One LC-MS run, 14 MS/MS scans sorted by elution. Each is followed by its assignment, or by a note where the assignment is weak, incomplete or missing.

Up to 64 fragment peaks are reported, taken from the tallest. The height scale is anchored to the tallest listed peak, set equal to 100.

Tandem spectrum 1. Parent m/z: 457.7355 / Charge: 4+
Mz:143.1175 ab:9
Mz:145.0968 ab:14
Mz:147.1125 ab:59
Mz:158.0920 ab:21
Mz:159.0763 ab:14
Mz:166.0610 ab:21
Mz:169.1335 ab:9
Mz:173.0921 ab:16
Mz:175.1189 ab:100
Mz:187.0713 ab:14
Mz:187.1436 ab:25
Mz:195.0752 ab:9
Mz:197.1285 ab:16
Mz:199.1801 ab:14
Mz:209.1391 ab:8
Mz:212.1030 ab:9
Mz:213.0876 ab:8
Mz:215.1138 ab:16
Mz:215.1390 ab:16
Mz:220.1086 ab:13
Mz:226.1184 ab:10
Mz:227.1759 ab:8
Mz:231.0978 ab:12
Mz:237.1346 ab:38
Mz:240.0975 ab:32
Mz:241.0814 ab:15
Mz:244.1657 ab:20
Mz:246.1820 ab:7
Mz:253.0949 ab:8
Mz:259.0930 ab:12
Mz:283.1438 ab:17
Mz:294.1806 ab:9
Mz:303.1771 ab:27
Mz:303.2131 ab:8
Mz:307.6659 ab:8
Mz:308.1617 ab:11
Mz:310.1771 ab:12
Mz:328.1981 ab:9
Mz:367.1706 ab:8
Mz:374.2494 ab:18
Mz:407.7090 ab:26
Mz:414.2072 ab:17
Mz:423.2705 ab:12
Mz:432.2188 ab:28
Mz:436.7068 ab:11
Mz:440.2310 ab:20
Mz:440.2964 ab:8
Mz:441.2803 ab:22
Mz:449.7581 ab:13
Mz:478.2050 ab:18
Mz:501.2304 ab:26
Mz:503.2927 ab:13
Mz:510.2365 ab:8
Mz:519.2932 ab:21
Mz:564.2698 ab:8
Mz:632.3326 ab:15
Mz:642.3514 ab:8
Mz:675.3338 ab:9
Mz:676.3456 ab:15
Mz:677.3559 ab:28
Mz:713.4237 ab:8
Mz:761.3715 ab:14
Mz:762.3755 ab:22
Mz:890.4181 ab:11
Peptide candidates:
1. ATLKDHTEGLSDKEQR (confidence 0.90)
Fragment ions:
mz,ion
145.0968,a2
158.0920,y1-NH3
173.0921,b2
175.1189,y1
303.1771,y2
414.2072,y3-H2O
432.2188,y3
501.2304,DKEQ internal
762.3755,y6

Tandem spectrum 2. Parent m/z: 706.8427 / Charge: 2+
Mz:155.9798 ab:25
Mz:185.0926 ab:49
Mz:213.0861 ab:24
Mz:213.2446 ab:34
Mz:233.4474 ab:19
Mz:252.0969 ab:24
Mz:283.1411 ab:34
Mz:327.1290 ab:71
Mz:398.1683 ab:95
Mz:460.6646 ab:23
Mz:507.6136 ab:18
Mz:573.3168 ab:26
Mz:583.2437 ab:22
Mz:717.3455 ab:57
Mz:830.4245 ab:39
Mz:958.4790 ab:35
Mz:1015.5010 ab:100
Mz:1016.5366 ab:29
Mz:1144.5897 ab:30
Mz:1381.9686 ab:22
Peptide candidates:
1. DPGGAGGAITASSHSK (confidence 0.90)
Fragment ions:
mz,ion
185.0926,a2
213.0861,b2
252.0969,b3-H2O
327.1290,b4
398.1683,b5
583.2437,b8
717.3455,y7
830.4245,y8
958.4790,y10
1015.5010,y11

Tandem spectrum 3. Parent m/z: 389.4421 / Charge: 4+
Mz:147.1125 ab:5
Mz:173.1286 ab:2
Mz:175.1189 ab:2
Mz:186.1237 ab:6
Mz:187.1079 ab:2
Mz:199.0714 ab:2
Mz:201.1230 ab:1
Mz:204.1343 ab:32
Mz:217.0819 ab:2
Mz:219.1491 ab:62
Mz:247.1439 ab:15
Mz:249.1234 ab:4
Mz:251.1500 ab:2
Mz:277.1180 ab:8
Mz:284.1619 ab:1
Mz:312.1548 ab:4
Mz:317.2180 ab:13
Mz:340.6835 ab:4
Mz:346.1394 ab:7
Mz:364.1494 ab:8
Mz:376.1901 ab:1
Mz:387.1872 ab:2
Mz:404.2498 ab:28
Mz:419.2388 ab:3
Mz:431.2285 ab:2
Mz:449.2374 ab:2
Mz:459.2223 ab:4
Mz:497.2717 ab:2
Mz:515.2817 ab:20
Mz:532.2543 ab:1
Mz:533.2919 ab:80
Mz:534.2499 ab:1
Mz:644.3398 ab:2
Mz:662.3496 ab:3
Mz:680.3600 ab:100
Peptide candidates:
1. LHYGTDPGTGHPFR (confidence 0.60)
Fragment ions:
mz,ion
175.1189,y1
251.1500,b2
419.2388,y3
534.2499,y10-NH3++

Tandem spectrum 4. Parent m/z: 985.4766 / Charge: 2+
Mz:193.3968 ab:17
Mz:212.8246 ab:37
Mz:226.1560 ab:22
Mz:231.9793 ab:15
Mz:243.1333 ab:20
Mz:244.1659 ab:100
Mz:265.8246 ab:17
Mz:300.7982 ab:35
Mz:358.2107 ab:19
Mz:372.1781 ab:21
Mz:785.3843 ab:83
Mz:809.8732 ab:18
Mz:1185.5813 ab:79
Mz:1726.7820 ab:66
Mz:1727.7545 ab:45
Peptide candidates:
1. LEELENVSRDPSNENPK (confidence 0.90)
Fragment ions:
mz,ion
226.1560,y2-H2O
243.1333,b2
244.1659,y2
358.2107,y3
372.1781,b3
785.3843,y7
1185.5813,b10
1726.7820,b15

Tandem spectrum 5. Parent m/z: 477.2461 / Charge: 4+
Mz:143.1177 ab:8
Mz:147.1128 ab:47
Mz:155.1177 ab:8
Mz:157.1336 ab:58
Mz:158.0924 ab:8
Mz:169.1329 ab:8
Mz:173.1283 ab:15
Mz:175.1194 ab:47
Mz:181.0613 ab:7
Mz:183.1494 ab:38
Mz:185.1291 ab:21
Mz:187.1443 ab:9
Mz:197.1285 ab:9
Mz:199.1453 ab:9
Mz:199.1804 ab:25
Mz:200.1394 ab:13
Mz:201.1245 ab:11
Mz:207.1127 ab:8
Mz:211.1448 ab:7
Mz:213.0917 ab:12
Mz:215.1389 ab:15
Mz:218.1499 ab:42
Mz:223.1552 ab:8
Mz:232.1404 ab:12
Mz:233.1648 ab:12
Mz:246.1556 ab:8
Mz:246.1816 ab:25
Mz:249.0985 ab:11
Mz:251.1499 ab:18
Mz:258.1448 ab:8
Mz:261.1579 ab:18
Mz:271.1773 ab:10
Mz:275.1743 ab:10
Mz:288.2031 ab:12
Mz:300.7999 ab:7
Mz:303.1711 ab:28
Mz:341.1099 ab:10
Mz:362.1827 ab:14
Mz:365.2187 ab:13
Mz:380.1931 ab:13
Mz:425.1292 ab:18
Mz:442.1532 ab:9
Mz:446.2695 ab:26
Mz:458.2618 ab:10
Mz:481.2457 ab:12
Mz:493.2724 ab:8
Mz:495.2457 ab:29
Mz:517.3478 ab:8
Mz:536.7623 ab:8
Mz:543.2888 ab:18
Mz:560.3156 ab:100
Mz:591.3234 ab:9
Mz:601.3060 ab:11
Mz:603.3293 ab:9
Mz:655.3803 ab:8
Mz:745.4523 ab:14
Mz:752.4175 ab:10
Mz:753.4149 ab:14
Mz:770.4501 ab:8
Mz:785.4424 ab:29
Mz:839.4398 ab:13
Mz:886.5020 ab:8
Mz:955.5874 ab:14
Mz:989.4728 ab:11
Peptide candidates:
1. FKHENYGLM[Oxidation]PLNGTLR (confidence 0.90)
Fragment ions:
mz,ion
158.0924,y1-NH3
175.1194,y1
271.1773,y2-NH3
288.2031,y2
446.2695,y4
495.2457,b8++
543.2888,y5-NH3
560.3156,y5
655.3803,y6-H2O
753.4149,y7-NH3
770.4501,y7
989.4728,b8

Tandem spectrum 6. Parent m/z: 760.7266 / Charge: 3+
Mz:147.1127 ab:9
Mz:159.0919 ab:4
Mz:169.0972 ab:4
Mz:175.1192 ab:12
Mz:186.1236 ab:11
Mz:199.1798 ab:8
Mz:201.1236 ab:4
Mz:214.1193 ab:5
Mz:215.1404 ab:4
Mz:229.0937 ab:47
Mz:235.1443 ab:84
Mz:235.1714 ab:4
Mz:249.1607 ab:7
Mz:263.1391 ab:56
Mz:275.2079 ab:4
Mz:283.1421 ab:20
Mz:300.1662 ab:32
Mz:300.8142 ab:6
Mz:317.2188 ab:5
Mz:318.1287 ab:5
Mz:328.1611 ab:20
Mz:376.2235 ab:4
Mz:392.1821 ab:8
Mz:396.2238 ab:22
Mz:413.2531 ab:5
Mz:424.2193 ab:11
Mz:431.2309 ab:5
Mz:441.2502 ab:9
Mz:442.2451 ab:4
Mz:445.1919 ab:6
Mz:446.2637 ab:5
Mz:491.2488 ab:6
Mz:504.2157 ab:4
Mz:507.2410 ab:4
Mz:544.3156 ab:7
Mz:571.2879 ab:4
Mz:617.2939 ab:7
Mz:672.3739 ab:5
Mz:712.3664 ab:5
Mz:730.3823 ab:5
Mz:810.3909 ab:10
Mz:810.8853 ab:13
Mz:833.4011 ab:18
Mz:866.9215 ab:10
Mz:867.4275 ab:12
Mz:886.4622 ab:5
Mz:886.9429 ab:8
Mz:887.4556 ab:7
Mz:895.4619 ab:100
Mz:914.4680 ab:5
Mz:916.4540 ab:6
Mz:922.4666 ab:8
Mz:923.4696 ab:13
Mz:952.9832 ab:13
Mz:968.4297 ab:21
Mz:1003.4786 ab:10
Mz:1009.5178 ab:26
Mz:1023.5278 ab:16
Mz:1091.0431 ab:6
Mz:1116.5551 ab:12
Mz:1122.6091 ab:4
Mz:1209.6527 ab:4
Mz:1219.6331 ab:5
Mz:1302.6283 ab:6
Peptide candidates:
1. VYLDPSTREPVTYSQLQQR (confidence 0.99)
Fragment ions:
mz,ion
175.1192,y1
201.1236,VT internal
235.1443,a2
263.1391,b2
376.2235,b3
392.1821,YLD internal
431.2309,y3
491.2488,b4
544.3156,y4
571.2879,b10-NH3++
672.3739,y5
886.4622,y15-H2O++
886.9429,y15-NH3++
895.4619,y15++
914.4680,b8-H2O
916.4540,b16-H2O++
922.4666,y7
952.9832,y16++
1009.5178,y17++
1023.5278,y8
1091.0431,y18++
1122.6091,y9
1219.6331,y10

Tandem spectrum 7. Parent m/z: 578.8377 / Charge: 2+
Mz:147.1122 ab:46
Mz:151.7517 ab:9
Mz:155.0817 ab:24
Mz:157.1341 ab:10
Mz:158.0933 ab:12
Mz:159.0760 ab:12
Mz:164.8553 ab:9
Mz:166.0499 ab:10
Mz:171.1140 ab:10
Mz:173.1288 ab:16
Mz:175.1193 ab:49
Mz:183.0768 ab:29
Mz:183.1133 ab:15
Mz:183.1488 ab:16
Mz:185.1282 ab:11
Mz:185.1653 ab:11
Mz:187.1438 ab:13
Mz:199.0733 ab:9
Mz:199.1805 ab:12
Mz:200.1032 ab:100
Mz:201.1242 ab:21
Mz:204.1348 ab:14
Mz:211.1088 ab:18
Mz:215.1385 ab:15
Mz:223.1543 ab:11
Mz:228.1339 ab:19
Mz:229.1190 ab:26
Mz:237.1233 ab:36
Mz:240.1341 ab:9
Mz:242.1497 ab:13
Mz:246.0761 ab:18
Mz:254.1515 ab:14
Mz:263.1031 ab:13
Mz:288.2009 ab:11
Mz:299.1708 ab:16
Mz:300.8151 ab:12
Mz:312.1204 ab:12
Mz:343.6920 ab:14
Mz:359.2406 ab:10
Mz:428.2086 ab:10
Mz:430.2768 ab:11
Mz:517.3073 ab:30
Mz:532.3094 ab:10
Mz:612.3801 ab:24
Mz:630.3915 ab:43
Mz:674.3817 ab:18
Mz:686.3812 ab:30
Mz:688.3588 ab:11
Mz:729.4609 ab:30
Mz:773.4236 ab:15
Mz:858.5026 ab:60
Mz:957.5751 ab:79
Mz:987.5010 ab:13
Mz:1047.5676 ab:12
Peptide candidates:
1. AQVEVLSAALR (confidence 0.99)
Fragment ions:
mz,ion
157.1341,AL-CO internal
158.0933,y1-NH3
159.0760,SA internal
173.1288,LS-CO internal
175.1193,y1
183.0768,b2-NH3
183.1133,LS-H2O internal
185.1282,AL internal
200.1032,b2
201.1242,LS internal
211.1088,VE-H2O internal
228.1339,QV internal
229.1190,VE internal
288.2009,y2
299.1708,b3
359.2406,y3
428.2086,b4
430.2768,y4
517.3073,y5
612.3801,y6-H2O
630.3915,y6
729.4609,y7
858.5026,y8
957.5751,y9

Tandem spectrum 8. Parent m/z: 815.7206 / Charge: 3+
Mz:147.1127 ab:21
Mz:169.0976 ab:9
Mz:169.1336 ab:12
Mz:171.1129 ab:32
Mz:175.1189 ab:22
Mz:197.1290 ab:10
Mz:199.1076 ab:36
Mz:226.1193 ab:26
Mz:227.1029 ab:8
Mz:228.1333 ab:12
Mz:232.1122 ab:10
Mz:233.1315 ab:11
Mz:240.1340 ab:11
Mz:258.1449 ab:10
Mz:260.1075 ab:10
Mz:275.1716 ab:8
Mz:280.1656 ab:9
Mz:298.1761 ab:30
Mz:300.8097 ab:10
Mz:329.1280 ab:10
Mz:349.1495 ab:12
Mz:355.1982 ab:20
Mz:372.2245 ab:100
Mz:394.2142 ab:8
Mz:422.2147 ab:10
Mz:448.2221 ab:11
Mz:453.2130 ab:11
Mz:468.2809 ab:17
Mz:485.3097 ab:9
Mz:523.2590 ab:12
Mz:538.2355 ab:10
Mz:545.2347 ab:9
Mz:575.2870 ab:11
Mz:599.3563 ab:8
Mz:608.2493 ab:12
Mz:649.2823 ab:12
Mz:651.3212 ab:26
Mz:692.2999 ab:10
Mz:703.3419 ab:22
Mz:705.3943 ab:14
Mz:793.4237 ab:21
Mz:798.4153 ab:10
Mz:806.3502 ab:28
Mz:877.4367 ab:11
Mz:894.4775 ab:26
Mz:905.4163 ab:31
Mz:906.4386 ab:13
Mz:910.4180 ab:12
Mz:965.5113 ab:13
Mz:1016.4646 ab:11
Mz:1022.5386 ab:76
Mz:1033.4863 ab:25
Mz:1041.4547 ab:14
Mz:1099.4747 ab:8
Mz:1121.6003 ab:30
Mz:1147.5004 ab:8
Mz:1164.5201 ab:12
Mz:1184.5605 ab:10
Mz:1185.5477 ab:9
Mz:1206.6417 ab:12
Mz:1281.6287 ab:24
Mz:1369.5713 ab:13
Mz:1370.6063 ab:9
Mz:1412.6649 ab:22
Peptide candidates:
1. TPVSC[Carbamidomethyl]FNVQMC[Carbamidomethyl]VGATGHNIPQK (confidence 0.98)
Fragment ions:
mz,ion
147.1127,y1
169.1336,PV-CO internal
171.1129,a2
197.1290,PV internal
199.1076,b2
226.1193,PQ internal
228.1333,VQ internal
232.1122,QM-CO internal
258.1449,y2-NH3
260.1075,QM internal
275.1716,y2
280.1656,b3-H2O
298.1761,b3
355.1982,y3-NH3
372.2245,y3
422.2147,GHNI internal
468.2809,y4-NH3
485.3097,y4
545.2347,b5
599.3563,y5
692.2999,b6
793.4237,y7
806.3502,b7
877.4367,y16++
894.4775,y8
905.4163,b8
965.5113,y9
1016.4646,b9-NH3
1022.5386,y10
1033.4863,b9
1121.6003,y11
1147.5004,b10-NH3
1164.5201,b10
1281.6287,y12
1412.6649,y13

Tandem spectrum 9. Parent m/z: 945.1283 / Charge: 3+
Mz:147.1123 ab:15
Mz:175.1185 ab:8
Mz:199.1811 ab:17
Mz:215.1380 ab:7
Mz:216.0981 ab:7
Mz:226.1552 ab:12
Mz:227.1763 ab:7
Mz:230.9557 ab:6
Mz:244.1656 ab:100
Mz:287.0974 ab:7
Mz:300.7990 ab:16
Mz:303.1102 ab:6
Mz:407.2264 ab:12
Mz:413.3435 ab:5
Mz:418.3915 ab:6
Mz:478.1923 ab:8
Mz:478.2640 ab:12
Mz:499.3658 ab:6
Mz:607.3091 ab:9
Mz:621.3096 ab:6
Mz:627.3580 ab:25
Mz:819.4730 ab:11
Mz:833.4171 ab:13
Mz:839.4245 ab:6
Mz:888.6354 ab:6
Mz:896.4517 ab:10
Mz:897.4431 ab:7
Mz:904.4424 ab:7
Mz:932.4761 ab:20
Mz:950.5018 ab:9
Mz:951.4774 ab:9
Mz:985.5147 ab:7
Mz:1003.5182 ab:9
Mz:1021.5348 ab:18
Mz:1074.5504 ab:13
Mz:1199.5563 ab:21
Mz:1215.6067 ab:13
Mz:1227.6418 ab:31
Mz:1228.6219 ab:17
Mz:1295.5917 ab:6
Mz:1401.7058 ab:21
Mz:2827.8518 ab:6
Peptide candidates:
1. KDGGQYALVAAC[Carbamidomethyl]AAGGQGHAMIVEAYPK (confidence 0.90)
Fragment ions:
mz,ion
147.1123,y1
226.1552,y2-H2O
244.1656,y2
303.1102,AAC[Carbamidomethyl] internal
407.2264,y3
478.2640,y4
607.3091,y5
819.4730,y7
833.4171,b8
932.4761,b9
950.5018,y8
985.5147,b10-H2O
1003.5182,b10
1021.5348,y9
1074.5504,b11
1215.6067,y11
1295.5917,b26++

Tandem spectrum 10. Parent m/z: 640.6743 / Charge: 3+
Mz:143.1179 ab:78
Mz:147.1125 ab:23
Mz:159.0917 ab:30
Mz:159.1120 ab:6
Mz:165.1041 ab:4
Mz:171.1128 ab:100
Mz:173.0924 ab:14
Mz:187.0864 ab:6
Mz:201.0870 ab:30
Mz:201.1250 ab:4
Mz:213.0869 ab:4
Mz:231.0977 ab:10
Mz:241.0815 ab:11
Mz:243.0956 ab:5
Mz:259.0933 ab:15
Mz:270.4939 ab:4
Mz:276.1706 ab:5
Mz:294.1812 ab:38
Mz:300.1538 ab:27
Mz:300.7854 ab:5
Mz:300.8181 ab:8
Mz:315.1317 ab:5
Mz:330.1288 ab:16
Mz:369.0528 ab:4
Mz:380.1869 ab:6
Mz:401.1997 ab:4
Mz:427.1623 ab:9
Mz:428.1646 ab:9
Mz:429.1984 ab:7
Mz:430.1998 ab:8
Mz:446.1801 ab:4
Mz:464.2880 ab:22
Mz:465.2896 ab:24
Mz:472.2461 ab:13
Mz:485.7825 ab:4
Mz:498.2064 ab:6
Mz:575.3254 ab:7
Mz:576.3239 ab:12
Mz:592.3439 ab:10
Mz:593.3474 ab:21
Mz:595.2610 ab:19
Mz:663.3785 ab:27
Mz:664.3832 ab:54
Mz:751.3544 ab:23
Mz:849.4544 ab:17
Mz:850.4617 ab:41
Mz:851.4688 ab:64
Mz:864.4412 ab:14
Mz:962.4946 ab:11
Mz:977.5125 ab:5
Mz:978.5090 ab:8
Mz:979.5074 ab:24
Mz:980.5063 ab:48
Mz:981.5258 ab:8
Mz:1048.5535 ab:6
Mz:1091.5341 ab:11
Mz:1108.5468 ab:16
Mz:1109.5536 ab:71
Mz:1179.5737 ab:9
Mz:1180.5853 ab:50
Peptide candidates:
1. HHFLHSLALLGVPYC[Carbamidomethyl]R (confidence 0.90)
Fragment ions:
mz,ion
380.1869,b6++
472.2461,b8++
498.2064,y3
576.3239,b10-H2O++
595.2610,y4
663.3785,b12++
751.3544,y6
864.4412,y7
977.5125,y8
1048.5535,y9
Likely interfering peptide: VAEEWAQGIFK, charge 2, m/z 639.33; its peaks: y1 147.1125, b2 171.1128, y2 294.1812, b3 300.1538, b4 429.1984, y4 464.2880, y5 592.3439, y7 849.4544

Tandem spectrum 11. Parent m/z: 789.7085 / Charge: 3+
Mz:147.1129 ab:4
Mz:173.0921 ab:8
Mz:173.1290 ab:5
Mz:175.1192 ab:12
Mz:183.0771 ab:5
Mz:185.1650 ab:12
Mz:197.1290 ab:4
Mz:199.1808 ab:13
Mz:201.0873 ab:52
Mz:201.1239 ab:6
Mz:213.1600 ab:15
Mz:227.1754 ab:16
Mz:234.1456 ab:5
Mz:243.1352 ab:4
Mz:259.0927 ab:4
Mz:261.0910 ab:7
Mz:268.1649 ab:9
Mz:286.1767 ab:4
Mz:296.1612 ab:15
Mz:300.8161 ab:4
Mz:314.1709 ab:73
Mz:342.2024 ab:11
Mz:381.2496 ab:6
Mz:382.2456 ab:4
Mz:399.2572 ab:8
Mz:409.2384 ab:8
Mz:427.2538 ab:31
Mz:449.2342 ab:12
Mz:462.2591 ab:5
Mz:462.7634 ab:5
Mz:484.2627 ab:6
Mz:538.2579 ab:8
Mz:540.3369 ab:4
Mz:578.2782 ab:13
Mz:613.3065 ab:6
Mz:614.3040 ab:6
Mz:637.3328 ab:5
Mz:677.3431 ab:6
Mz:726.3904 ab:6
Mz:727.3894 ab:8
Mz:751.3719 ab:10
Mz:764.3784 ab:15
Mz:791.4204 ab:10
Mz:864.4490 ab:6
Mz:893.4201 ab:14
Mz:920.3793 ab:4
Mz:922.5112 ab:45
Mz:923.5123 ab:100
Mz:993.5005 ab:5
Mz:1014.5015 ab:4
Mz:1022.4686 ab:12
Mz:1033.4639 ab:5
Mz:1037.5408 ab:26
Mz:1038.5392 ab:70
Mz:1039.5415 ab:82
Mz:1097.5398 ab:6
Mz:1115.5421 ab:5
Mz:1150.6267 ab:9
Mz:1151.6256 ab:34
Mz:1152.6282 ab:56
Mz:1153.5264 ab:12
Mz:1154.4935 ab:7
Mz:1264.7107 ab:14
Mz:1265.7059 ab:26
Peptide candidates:
1. VLVTIEEDDTVMEESVESQSK (confidence 0.90)
Fragment ions:
mz,ion
147.1129,y1
173.0921,y3-NH3++
185.1650,a2
213.1600,b2
234.1456,y2
449.2342,y4
578.2782,y5
677.3431,y6
764.3784,y7
893.4201,y8
1014.5015,b9
1022.4686,y9
1097.5398,b10-H2O
1115.5421,b10

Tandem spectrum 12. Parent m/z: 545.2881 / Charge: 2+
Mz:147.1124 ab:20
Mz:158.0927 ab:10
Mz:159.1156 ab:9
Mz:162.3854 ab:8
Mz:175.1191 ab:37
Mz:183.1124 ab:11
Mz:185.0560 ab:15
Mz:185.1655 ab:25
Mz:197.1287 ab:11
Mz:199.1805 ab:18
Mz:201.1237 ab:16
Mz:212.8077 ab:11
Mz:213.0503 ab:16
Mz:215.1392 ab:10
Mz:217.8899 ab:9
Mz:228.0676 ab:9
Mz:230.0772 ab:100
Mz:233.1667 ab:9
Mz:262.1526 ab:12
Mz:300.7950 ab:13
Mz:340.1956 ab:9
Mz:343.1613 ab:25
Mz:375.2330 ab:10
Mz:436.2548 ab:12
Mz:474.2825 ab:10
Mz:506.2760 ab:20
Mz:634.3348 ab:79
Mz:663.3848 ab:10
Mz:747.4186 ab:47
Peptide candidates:
1. DNLIQMLSR (confidence 0.99)
Fragment ions:
mz,ion
158.0927,y1-NH3
175.1191,y1
183.1124,LS-H2O internal
201.1237,LS internal
213.0503,b2-NH3
230.0772,b2
262.1526,y2
343.1613,b3
375.2330,y3
506.2760,y4
634.3348,y5
747.4186,y6

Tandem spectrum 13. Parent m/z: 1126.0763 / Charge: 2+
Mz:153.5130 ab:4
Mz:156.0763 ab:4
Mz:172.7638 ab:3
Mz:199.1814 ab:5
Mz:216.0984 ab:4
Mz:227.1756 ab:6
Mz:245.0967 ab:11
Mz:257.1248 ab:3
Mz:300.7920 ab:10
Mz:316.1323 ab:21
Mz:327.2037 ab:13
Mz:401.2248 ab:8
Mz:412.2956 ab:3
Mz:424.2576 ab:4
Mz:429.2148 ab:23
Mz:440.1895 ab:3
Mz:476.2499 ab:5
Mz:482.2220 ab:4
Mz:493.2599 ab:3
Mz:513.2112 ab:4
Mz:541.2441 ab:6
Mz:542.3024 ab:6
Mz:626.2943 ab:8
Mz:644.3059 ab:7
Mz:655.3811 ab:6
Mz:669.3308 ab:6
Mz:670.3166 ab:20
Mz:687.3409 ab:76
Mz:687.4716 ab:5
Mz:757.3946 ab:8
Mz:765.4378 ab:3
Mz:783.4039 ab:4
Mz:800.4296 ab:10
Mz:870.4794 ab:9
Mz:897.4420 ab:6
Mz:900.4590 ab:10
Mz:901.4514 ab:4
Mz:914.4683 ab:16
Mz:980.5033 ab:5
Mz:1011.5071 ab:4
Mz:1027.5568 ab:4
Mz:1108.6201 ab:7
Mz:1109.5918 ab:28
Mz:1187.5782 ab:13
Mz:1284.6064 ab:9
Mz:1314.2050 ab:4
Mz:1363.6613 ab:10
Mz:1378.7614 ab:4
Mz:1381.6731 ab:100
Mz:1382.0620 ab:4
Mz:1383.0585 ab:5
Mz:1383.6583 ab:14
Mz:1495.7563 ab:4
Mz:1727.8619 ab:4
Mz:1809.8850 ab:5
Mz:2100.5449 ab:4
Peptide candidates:
1. LLSQPM[Oxidation]ALPPGTEPTFQGLTH (confidence 0.99)
Fragment ions:
mz,ion
156.0763,y1
199.1814,a2
227.1756,b2
257.1248,y2
316.1323,PM[Oxidation]A internal
424.2576,b4-H2O
429.2148,PM[Oxidation]AL internal
482.2220,PPGTE internal
669.3308,b6-NH3
757.3946,b7
783.4039,y15++
870.4794,b8
900.4590,y8
1011.5071,y9-H2O
1187.5782,y11
1284.6064,y12
1363.6613,y13-H2O
1381.6731,y13
1809.8850,y17

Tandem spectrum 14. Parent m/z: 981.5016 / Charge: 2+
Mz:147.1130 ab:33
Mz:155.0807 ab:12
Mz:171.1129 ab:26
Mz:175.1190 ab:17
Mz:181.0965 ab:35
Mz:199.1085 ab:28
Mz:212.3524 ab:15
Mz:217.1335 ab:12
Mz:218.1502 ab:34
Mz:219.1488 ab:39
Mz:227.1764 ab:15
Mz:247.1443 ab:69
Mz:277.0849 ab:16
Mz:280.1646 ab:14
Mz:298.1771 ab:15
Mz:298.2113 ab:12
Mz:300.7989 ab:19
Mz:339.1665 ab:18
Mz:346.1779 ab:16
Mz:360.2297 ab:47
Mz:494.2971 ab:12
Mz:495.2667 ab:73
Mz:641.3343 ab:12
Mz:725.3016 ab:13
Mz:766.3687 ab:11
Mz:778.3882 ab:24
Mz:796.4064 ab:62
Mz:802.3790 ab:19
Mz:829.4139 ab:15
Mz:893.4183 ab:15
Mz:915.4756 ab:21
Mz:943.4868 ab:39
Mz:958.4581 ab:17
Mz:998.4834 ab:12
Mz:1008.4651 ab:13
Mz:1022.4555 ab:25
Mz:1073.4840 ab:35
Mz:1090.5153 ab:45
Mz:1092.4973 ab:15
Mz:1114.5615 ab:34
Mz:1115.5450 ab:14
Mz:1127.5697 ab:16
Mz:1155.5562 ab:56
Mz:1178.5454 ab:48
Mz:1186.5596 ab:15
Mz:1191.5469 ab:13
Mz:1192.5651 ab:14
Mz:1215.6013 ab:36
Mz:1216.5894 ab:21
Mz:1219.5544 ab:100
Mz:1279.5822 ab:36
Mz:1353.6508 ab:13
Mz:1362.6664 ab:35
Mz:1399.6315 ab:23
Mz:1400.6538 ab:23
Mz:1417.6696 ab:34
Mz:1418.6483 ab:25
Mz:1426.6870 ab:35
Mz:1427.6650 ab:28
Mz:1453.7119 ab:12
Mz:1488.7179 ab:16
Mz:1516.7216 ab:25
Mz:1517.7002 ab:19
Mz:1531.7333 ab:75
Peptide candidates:
1. FVLAPFTLGVDTHTSGDGK (confidence 0.90)
Fragment ions:
mz,ion
147.1130,y1
219.1488,a2
247.1443,b2
346.1779,PFT internal
360.2297,b3
766.3687,y15++
802.3790,y8
1073.4840,y11
1186.5596,y12
1417.6696,y14-NH3
1531.7333,y15

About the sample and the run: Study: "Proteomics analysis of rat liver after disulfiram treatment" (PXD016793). The sample material stems from Rattus norvegicus. The study asks how long-term dietary disulfiram changes the liver proteome in relation to its anti-obesity effects. Male Sprague-Dawley rats were fed standard diet alone or supplemented with a low or high dose of disulfiram for 12 weeks (8 per group). Livers were analysed by label-free proteomics. Sample conditions: strain: Sprague-Dawley; material: liver; treatment: none (standard diet alone); dose: 0 mg/kg body weight; medium: standard diet; time: 12 weeks. Proteins were digested with trypsin. The fragmentation method was HCD, and the measurements were made on Q Exactive.